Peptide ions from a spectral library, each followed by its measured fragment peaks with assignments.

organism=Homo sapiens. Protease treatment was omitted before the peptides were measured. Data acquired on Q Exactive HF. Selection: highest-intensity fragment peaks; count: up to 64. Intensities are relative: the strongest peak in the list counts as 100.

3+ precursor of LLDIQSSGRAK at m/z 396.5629
83.677[13%]
84.045[8%] imm(Q-NH3)
84.081[8%] imm(K-NH3)
86.097[100%] imm(L/I)
87.045[2%]
100.112[2%]
101.071[10%] imm(Q)
110.072[2%]
118.087[5%]
120.081[4%]
123.081[4%]
129.102[8%] y1-H2O
130.086[2%] y1-NH3
130.725[1%]
130.735[3%]
130.747[10%]
130.759[5%]
147.113[2%] y1
183.149[7%]
185.165[2%]
199.180[37%] a2
199.190[2%]
201.123[40%] y2-NH3
217.122[2%]
227.175[6%] b2
229.118[12%] internal-LD
242.150[2%] internal-IQ
246.145[2%]
333.133[2%]
342.202[6%] b3
343.118[1%]
351.144[2%]
357.177[3%] internal-DIQ
358.195[14%] y7-H2O^2+
358.687[17%] y7-NH3^2+
361.127[4%]
361.163[2%]
378.155[2%]
378.191[2%]
379.103[2%]
379.136[7%]
429.240[2%]
431.271[5%] y4
467.781[2%]
477.242[5%]
489.794[6%]
493.753[2%]
518.304[19%] y5
522.989[3%]
539.330[2%]
576.313[7%]
581.339[10%]
587.326[2%] y6-H2O
605.289[2%]
605.337[58%] y6
675.385[2%]
695.420[2%]
715.385[2%] y7-H2O
716.368[13%] y7-NH3
733.394[55%] y7
846.477[16%] y8
961.501[27%] y9
1074.591[24%] y10
1109.306[2%]
Confidence: confident